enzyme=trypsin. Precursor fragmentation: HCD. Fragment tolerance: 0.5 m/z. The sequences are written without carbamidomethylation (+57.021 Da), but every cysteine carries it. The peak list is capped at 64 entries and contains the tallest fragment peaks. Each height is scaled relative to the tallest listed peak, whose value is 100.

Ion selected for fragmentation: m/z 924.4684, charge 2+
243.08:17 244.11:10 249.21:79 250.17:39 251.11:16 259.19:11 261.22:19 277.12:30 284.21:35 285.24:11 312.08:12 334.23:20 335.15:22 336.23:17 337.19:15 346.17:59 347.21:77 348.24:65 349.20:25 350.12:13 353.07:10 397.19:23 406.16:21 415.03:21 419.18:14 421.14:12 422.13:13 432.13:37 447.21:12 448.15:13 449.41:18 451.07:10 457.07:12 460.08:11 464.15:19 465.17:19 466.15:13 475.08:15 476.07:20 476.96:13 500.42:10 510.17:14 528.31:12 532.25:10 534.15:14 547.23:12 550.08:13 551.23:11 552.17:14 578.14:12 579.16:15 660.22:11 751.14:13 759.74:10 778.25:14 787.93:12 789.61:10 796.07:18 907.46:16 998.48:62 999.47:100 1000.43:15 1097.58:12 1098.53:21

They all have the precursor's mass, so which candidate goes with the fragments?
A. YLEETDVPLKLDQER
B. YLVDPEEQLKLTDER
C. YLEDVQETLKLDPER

YLEETDVPLKLDQER, option A. Totals of matched b and y ions: 10 for A, 2 for B and 3 for C.

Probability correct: 0.90
Matched peaks: 249.21 -> a2+; 259.19 -> b2-H2O+; 277.12 -> b2+; 406.16 -> b3+; 432.13 -> y3+; 547.23 -> y4+; 660.22 -> y5+; 751.14 -> b6+; 998.48 -> y8+; 1097.58 -> y9+